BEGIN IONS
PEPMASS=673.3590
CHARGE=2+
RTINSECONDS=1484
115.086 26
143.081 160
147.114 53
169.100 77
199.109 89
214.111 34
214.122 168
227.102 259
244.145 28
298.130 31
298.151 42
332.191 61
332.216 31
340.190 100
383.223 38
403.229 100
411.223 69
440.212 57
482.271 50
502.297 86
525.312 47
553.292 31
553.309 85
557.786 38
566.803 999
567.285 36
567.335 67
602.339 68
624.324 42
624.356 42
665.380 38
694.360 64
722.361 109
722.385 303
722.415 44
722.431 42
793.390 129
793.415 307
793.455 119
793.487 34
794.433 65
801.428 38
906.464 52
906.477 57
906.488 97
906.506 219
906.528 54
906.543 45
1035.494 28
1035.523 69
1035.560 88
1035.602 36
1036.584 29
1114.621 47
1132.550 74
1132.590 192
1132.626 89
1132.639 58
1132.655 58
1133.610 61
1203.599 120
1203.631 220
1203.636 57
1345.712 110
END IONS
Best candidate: AAAPEIAGYVAGQK
Estimated confidence: almost certain
PTMs: none; Precursor error: -0.2 ppm; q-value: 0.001; Order taken from the database: G8-Y9, G12-Q13
Fragment assignments:
| m/z | ion |
|---|---|
| 147.114 | y1 |
| 332.191 | y3 |
| 403.229 | y4 |
| 502.297 | y5 |
| 722.385 | y7 |
| 793.415 | y8 |
| 906.506 | y9 |
| 1035.560 | y10 |
| 1132.590 | y11 |
| 566.803 | y11++ |
| 1203.636 | y12 |
| 143.081 | b2 |
| 214.122 | b3 |
| 440.212 | b5 |
| 553.292 | b6 |
| 624.324 | b7 |
| 115.086 | a2 |
| 1345.712 | prec |
| 199.109 | internal PE-CO |
| 227.102 | internal PE |
| 411.223 | internal APEI |

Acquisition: organism=Opisthorchis viverrini. Conditions of this sample: material: 120k extracellular vesicles from adult worm excretory/secretory products; medium: RPMI 1640 with 1% glucose; extract: surface peptides (trypsin shaving). Peptides were generated by digestion with trypsin. The spectra were recorded on TripleTOF 6600.